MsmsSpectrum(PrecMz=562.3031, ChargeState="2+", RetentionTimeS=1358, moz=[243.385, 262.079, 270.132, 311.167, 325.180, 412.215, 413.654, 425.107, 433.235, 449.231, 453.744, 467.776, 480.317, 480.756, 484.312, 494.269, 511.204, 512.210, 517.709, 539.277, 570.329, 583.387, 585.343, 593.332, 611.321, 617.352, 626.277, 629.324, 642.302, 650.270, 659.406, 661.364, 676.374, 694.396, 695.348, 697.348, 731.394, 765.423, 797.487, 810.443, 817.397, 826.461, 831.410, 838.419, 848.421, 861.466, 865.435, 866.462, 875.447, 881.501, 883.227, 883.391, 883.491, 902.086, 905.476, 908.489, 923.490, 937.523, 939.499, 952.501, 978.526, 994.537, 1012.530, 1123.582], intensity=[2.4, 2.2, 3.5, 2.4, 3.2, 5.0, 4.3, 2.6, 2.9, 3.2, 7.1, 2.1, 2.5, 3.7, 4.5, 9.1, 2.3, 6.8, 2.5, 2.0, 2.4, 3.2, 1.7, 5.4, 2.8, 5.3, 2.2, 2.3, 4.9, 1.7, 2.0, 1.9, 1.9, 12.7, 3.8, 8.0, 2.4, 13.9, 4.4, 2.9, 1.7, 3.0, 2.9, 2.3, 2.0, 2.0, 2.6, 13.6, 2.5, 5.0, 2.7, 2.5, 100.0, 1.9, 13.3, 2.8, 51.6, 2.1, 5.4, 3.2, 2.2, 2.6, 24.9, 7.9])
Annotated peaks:
- y9, 923.490
- y7, 765.423
- y8, 866.462
- y9-H2O, 905.476
- y6, 694.396
- y4, 494.269
- y9-NH3++, 453.744
- y5, 593.332
- b5-H2O, 412.215
- b8, 731.394
- y6-H2O, 676.374
First choice: SLGTATVTFAR (99%)
Modifications: none; Precursor mass error: -10.4 ppm; Explained intensity: 32%; Organism: Periconia digitata; Neutral mass: 1122.592 Da

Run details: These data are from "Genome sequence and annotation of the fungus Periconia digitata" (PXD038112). The biological source of the sample is Periconia digitata. Conditions of this sample: strain: Y3 (CNCM I-4278); material: mycelium. Proteolysis: trypsin. Spectrometer: timsTOF Pro.